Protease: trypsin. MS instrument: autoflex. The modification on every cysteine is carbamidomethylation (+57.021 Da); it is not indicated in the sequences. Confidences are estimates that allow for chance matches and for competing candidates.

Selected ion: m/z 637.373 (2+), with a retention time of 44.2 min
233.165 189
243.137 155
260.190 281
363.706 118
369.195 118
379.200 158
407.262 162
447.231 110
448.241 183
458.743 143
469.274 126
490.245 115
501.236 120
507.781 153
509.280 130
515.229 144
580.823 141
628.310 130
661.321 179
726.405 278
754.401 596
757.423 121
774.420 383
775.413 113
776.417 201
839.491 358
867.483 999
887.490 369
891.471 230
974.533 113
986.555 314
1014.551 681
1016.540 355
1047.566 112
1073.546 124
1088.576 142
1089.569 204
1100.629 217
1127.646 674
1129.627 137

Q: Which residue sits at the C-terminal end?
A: Lysine (K)

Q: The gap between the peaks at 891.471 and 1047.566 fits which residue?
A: They sit 156.095 apart, and that matches arginine (R) (residue mass 156.101).

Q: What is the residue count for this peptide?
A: A total of 11 residues.

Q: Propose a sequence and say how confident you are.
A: ILRPGGCLFLK
Conf.: 0.99

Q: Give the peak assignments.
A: b7-17^2+ 369.195; y3 407.262; b9^2+ 507.781; y10^2+ 580.823; a7 726.405; b7 754.401; a8 839.491; b8 867.483; y8 891.471; a9 986.555; b9 1014.551; y9 1047.566; b10 1127.646

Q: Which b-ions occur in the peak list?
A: b7, b8, b9 and b10.

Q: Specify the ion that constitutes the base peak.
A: It is b8 at m/z 867.483: the first 8 residues (ILRPGGCL), charge 1+.

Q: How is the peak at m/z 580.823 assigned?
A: That peak, m/z 580.823, is y10^2+: the last 10 residues (LRPGGCLFLK), charge 2+.